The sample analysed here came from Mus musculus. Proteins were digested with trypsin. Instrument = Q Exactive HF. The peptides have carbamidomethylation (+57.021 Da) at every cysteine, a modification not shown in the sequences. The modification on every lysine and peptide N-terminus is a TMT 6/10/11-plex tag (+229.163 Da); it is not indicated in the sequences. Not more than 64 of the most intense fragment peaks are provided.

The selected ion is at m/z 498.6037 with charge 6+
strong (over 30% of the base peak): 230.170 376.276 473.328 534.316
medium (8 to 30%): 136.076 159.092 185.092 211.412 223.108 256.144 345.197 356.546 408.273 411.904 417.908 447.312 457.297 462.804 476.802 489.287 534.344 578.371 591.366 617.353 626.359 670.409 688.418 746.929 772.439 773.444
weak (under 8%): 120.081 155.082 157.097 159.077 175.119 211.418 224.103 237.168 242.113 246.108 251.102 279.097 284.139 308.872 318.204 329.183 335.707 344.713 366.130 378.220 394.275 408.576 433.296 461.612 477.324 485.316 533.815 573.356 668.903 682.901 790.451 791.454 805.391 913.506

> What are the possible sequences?
1) DIKHDPSLQPWSASYDPGSAK	99%

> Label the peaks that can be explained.
y1 (376.276) | y2 (447.312) | y3 (534.344) | y4 (591.366) | y5 (688.418) | y5²⁺ (344.713) | b1 (345.197) | b3²⁺ (408.273) | b4²⁺ (476.802) | b4³⁺ (318.204) | b5²⁺ (534.316) | b5³⁺ (356.546) | b7²⁺ (626.359) | b7³⁺ (417.908) | b8²⁺ (682.901) | b9²⁺ (746.929) | y4-H2O (573.356) | y5-H2O (670.409) | y5-H2O²⁺ (335.707) | b7-H2O²⁺ (617.353) | int PG (155.082) | int PS-CO (157.097) | int SA (159.077) | int PS (185.092) | int SY-CO (223.108) | int PGS-H2O (224.103) | int PGS (242.113) | int SAS (246.108) | int SY (251.102) | int PW-CO (256.144) | int YD (279.097) | int PW (284.139) | int SLQ (329.183) | int SYD (366.130) | immonium Y (136.076) | immonium W (159.092) | tag ion (230.170)

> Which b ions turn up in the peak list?
b1, b3, b4, b5, b7, b8 and b9.